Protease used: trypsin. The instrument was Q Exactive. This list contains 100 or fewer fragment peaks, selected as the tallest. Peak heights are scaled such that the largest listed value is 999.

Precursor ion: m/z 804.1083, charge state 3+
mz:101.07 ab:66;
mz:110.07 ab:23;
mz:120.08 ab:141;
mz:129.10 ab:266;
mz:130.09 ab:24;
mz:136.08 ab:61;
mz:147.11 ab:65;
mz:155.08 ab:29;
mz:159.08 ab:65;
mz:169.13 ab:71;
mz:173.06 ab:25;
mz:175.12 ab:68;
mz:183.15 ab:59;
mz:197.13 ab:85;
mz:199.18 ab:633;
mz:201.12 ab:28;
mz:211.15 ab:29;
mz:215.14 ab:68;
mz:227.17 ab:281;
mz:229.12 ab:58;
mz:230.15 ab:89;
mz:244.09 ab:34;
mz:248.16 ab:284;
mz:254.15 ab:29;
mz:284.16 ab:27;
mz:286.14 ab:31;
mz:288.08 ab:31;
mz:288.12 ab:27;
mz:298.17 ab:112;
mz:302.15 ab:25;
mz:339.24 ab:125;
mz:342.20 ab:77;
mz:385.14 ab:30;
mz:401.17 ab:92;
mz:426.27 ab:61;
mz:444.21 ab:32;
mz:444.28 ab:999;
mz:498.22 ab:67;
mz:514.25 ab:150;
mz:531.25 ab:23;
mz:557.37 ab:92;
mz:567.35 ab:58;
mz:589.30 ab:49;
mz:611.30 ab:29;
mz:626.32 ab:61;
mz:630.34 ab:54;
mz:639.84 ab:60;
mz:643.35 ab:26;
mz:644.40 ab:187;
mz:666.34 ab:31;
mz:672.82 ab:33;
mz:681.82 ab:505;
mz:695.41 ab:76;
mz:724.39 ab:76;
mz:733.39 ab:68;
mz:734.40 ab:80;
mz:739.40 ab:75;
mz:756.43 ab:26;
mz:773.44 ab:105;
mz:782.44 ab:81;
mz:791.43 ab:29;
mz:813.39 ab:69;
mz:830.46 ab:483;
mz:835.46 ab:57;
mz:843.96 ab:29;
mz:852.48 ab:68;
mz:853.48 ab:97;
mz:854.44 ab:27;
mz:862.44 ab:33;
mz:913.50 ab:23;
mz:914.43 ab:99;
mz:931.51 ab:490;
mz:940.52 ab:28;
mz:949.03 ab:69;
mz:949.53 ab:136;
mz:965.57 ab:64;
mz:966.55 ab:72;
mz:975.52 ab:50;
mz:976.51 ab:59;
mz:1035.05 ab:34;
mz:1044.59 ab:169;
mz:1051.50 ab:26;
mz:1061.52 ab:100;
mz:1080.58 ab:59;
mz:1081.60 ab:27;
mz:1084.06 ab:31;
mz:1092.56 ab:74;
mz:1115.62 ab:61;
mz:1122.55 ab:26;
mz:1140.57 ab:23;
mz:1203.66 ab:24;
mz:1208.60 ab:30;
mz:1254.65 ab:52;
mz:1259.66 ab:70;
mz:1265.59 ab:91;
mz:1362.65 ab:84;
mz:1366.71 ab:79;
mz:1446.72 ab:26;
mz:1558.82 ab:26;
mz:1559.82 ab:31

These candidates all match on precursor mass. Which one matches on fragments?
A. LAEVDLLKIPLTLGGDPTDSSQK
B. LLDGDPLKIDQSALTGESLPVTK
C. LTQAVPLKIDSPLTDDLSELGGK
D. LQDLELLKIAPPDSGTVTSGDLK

B; LLDGDPLKIDQSALTGESLPVTK.

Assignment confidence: 0.99
What each peak is:
* 101.07 = imm. Q
* 129.10 = y1-H2O
* 130.09 = y1-NH3
* 147.11 = y1
* 159.08 = int. SA
* 169.13 = int. PV-CO
* 173.06 = int. DG
* 183.15 = int. PL-CO
* 197.13 = int. PV
* 199.18 = a2
* 201.12 = int. SL
* 211.15 = int. PL
* 215.14 = int. LT
* 227.17 = b2
* 229.12 = int. LD
* 230.15 = y2-H2O
* 244.09 = int. DQ
* 248.16 = y2
* 286.14 = int. LDG
* 288.08 = int. DGD
* 288.12 = int. TGE
* 298.17 = int. SLP
* 339.24 = int. PLK
* 342.20 = b3
* 385.14 = int. DGDP
* 401.17 = int. LDGD
* 426.27 = y4-H2O
* 444.21 = int. IDQS
* 444.28 = y4
* 514.25 = b5
* 557.37 = y5
* 567.35 = int. PLKID
* 611.30 = b6
* 639.84 = b12-NH3^2+
* 644.40 = y6
* 695.41 = int. PLKIDQ
* 724.39 = b7
* 756.43 = y7-NH3
* 773.44 = y7
* 830.46 = y8
* 835.46 = b8-NH3
* 843.96 = y16^2+
* 852.48 = b8
* 913.50 = y9-H2O
* 931.51 = y9
* 940.52 = y18-NH3^2+
* 949.03 = y18^2+
* 949.53 = y18^2+ iso1
* 965.57 = b9
* 975.52 = b19-NH3^2+
* 1035.05 = y20^2+
* 1044.59 = y10
* 1080.58 = b10
* 1084.06 = y21-NH3^2+
* 1092.56 = y21^2+
* 1115.62 = y11
* 1366.71 = b13
* 1558.82 = y15
* 1559.82 = y15 iso1